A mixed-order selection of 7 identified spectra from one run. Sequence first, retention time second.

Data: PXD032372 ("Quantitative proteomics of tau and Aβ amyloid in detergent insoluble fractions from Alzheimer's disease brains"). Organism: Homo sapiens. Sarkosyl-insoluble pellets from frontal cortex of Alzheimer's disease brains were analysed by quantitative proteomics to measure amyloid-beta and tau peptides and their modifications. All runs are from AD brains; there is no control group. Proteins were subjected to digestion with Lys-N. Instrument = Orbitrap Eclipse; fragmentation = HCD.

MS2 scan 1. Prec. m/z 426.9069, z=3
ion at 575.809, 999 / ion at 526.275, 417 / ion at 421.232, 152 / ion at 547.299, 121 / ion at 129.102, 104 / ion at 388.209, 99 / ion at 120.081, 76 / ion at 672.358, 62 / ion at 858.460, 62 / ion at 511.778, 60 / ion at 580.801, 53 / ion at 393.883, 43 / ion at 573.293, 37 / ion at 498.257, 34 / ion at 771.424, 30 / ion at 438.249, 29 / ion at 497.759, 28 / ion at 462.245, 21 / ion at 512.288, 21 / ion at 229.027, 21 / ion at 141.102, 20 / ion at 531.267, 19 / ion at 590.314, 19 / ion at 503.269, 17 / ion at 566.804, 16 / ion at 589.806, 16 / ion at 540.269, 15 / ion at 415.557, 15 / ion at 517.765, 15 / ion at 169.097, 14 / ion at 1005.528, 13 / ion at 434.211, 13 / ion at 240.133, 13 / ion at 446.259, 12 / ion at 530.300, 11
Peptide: KGAFSVVRRC(cam)V [0.99]
Assignments: 575.809 y10++ | 421.232 p-NH3+++ | 547.299 y9++ | 120.081 b3-H2O++ | 672.358 y5-NH3 | 858.460 y7-NH3 | 511.778 y8++ | 573.293 b6-NH3 | 771.424 y6-NH3 | 438.249 y7++ | 590.314 y4 | 503.269 y8-NH3++ | 566.804 y10-H2O++ | 169.097 b2-NH3 | 1005.528 y8-NH3 | 434.211 y3 | 240.133 b3-NH3
RT: 32.0 min

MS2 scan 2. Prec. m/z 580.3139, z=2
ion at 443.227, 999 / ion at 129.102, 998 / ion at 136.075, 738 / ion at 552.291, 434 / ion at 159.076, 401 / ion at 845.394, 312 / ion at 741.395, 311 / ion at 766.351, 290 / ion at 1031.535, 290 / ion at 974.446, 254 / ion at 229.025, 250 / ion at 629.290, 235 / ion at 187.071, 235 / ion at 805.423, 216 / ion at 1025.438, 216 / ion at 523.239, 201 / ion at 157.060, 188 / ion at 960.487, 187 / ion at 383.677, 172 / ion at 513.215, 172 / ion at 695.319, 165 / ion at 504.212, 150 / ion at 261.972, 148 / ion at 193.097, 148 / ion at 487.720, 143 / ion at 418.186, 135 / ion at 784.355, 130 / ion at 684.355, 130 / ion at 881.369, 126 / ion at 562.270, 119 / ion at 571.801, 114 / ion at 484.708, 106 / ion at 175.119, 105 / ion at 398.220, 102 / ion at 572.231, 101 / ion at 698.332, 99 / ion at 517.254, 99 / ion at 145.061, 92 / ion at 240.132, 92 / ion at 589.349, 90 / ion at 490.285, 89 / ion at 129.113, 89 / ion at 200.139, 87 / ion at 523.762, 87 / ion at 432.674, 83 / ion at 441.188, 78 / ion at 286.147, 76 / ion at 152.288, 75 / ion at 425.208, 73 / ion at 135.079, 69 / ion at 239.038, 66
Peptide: KAENQVLAMR [0.99]
Assignments: 443.227 b4 | 1031.535 y9 | 960.487 y8 | 571.801 p-NH3++ | 175.119 y1 | 589.349 y5 | 490.285 y4 | 129.113 immonium R | 200.139 b2 | 286.147 b5++ | 425.208 b4-H2O
RT: 29.0 min

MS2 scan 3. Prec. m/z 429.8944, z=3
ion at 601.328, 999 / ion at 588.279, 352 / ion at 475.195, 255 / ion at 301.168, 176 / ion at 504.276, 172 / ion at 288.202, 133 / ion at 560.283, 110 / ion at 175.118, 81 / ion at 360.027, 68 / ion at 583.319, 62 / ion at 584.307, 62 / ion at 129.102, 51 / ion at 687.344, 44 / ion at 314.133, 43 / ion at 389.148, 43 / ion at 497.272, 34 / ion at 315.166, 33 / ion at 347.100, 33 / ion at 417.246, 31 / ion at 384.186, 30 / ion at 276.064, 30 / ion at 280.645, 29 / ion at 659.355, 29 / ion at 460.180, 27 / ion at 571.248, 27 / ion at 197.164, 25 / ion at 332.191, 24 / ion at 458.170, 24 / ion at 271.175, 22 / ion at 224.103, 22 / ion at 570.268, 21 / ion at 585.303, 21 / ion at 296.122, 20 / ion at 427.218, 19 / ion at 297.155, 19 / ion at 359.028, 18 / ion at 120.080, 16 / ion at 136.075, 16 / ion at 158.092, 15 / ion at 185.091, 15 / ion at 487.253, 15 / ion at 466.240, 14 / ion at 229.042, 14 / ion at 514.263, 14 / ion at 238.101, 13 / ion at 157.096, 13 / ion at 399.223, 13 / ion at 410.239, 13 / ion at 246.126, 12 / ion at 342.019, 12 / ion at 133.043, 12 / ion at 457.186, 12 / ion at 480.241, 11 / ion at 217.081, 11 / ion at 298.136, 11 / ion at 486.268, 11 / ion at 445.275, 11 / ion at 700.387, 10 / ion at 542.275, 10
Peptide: KADC(cam)LVPSEIR [0.99]
Assignments: 601.328 y5 | 588.279 b5 | 475.195 b4 | 301.168 y5++ | 504.276 y4 | 288.202 y2 | 560.283 a5 | 175.118 y1 | 583.319 y5-H2O | 584.307 y5-NH3 | 687.344 b6 | 314.133 int(PSE) | 389.148 int(DC(cam)L) | 315.166 b3 | 347.100 int(ADC(cam)) | 417.246 y3 | 384.186 b7-NH3++ | 276.064 int(DC(cam)) | 659.355 a6 | 571.248 b5-NH3 | 458.170 b4-NH3 | 271.175 y2-NH3 | 570.268 b5-H2O | 296.122 int(PSE-H2O) | 427.218 b8-H2O++ | 297.155 b3-H2O | 158.092 y1-NH3 | 185.091 int(PS) | 487.253 y8++ | 238.101 b4++ | 157.096 int(PS-CO) | 133.043 immonium C(cam) | 457.186 b4-H2O | 217.081 int(SE) | 298.136 b3-NH3 | 486.268 y4-H2O
RT: 43.3 min

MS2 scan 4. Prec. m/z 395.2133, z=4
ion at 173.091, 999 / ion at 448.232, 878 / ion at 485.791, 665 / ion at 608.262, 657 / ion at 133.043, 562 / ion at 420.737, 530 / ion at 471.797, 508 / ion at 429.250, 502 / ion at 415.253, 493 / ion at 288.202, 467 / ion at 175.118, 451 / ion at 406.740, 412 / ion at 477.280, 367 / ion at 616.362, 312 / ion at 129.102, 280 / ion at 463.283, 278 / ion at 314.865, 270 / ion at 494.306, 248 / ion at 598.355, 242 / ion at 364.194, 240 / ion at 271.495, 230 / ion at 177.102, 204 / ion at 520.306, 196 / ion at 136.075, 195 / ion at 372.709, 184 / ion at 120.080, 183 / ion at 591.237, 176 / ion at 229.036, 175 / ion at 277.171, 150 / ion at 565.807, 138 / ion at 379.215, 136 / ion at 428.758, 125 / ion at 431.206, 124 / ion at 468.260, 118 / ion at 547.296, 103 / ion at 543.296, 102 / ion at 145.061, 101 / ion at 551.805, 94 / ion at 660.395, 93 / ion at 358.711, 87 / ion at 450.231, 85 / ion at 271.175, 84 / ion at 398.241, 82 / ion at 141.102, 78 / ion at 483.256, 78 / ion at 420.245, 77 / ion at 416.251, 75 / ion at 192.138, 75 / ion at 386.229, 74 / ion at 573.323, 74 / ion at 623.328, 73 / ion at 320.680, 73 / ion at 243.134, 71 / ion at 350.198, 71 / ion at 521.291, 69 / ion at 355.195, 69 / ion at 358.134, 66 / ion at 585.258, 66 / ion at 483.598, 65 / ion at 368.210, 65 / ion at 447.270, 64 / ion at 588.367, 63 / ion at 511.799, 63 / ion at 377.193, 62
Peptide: KRTDRSILC(cam)C(cam)LR [0.99]
Assignments: 448.232 y3 | 485.791 b8++ | 608.262 y4 | 133.043 immonium C(cam) | 420.737 b7-NH3++ | 429.250 b7++ | 288.202 y2 | 175.118 y1 | 477.280 b8-NH3++ | 364.194 b6-NH3++ | 372.709 b6++ | 591.237 y4-NH3 | 565.807 b9++ | 431.206 y3-NH3 | 271.175 y2-NH3 | 420.245 b7-H2O++ | 320.680 b5-NH3++
RT: 33.7 min

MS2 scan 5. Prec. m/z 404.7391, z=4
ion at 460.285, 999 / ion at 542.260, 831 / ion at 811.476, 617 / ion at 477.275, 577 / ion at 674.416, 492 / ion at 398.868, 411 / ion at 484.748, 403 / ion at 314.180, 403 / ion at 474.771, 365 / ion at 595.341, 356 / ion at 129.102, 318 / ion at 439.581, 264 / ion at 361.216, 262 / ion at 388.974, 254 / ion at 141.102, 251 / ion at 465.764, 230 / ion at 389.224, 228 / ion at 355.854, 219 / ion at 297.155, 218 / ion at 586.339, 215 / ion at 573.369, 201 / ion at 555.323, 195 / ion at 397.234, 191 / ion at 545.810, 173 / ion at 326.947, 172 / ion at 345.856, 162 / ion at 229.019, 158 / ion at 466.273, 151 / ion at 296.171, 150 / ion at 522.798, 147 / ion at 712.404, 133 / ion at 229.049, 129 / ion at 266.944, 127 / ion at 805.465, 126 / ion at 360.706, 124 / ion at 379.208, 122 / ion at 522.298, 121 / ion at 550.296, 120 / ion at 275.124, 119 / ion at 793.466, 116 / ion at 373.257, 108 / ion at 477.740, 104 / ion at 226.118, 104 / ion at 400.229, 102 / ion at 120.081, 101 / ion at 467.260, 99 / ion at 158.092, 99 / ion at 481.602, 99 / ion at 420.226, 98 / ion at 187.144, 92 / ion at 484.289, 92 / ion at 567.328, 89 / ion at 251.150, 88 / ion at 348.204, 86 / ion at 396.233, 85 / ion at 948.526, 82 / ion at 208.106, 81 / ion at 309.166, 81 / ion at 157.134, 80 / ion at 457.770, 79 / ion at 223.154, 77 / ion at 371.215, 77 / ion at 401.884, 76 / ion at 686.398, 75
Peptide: KNALGAIHHTISVRV [0.99]
Assignments: 460.285 y4 | 811.476 y7 | 674.416 y6 | 314.180 b3 | 474.771 y8++ | 595.341 y11++ | 465.764 y8-H2O++ | 297.155 b3-NH3 | 586.339 y11-H2O++ | 573.369 y5 | 555.323 b6 | 397.234 y11+++ | 466.273 b5-H2O | 296.171 b3-H2O | 522.798 y9-NH3++ | 805.465 b8 | 379.208 int(GAIH) | 275.124 int(HH) | 793.466 y7-H2O | 373.257 y3 | 226.118 b2-NH3 | 467.260 b5-NH3 | 484.289 b5 | 251.150 int(IH) | 948.526 y8 | 223.154 int(IH-CO)
RT: 43.1 min

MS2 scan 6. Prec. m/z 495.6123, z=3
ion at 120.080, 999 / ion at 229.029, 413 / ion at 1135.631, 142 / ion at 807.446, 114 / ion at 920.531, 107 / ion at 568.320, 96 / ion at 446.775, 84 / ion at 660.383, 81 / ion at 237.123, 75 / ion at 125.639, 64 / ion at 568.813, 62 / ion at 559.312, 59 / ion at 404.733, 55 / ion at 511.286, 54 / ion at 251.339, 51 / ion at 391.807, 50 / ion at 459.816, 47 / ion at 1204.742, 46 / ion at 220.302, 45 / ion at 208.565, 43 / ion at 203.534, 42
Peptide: KRFLDFITNIFA [0.99]
Assignments: 120.080 immonium F | 1135.631 b9 | 807.446 b6 | 920.531 b7 | 568.320 b9++ | 660.383 b5 | 237.123 y2 | 559.312 b9-H2O++ | 511.286 b8++
RT: 105.6 min

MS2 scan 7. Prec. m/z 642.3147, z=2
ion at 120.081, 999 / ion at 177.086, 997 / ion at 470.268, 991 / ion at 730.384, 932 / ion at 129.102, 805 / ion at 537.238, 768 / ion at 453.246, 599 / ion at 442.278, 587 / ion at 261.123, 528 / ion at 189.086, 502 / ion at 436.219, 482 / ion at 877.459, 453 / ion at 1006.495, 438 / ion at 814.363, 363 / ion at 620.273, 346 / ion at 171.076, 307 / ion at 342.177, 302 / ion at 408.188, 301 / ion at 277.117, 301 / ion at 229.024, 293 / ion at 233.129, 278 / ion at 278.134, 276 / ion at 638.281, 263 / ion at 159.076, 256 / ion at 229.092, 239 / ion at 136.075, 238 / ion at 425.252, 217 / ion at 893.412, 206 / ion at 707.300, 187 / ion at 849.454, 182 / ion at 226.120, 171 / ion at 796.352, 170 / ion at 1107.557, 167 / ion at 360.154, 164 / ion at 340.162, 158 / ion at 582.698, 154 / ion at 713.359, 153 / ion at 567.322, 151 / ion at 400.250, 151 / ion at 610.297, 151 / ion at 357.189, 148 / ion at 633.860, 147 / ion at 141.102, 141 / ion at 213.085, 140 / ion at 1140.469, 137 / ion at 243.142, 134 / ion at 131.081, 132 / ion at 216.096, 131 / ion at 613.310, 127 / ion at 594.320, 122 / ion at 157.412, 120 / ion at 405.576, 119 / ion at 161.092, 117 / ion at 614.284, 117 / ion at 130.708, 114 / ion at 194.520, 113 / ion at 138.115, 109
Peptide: KNNIPYFETSA [0.99]
Assignments: 120.081 immonium F | 177.086 y2 | 470.268 b4 | 730.384 b6 | 453.246 b4-NH3 | 442.278 a4 | 261.123 int(PY) | 189.086 int(TS) | 877.459 b7 | 1006.495 b8 | 814.363 y7 | 171.076 int(TS-H2O) | 342.177 int(NNI) | 408.188 int(PYF) | 277.117 int(FE) | 233.129 int(PY-CO) | 278.134 y3 | 638.281 int(PYFET) | 159.076 y2-H2O | 229.092 int(NN) | 136.075 immonium Y | 849.454 a7 | 226.120 b2-NH3 | 796.352 y7-H2O | 1107.557 b9 | 340.162 b3-NH3 | 713.359 b6-NH3 | 567.322 b5 | 357.189 b3 | 243.142 b2 | 161.092 int(TS-CO)
RT: 60.4 min